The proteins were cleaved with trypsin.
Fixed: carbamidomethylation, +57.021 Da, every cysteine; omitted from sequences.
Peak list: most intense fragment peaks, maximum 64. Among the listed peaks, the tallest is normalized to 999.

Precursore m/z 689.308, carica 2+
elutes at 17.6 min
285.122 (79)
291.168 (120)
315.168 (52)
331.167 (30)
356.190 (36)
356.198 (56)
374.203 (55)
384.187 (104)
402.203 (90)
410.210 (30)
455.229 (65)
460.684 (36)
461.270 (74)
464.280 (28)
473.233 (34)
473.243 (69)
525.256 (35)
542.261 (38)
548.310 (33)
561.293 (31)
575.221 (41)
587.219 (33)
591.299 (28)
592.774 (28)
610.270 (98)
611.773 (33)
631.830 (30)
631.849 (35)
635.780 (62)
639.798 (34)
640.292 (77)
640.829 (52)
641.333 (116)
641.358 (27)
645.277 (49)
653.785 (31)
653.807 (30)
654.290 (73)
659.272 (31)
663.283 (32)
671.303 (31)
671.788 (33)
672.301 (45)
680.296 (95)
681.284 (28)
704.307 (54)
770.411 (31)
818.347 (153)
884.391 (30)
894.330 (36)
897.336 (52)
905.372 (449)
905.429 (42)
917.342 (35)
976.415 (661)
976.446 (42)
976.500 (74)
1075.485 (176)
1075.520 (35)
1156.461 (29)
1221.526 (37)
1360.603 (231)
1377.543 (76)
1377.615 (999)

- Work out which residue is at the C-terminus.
  Lysine, written K.

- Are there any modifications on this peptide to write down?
  Yes, record phosphorylation on Y9.

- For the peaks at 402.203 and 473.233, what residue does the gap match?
  The gap comes to 71.030. The residue that fits is alanine (A), residue mass 71.037.

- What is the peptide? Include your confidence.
  ASGSVASNY[Phospho]GISGK - 0.99

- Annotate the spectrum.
  m/z 291.168: y3 +SGK
m/z 461.270: y5 +GI
m/z 704.307: y6 +Y[Phospho]
m/z 818.347: y7 +N
m/z 905.372: y8 +S
m/z 976.415: y9 +A
m/z 1075.485: y10 +V
m/z 610.270: y12++ +GS
m/z 653.785: y13++ +S
m/z 402.203: b5
m/z 473.233: b6 +A
m/z 917.342: b9 +SNY[Phospho]
m/z 645.277: y13-NH3++
m/z 285.122: b4-H2O
m/z 384.187: b5-H2O
m/z 455.229: b6-H2O
m/z 542.261: b7-H2O
m/z 1156.461: b12-H2O
m/z 374.203: a5
m/z 680.296: precursor-H2O++
m/z 1377.615: precursor
m/z 315.168: GSVA internal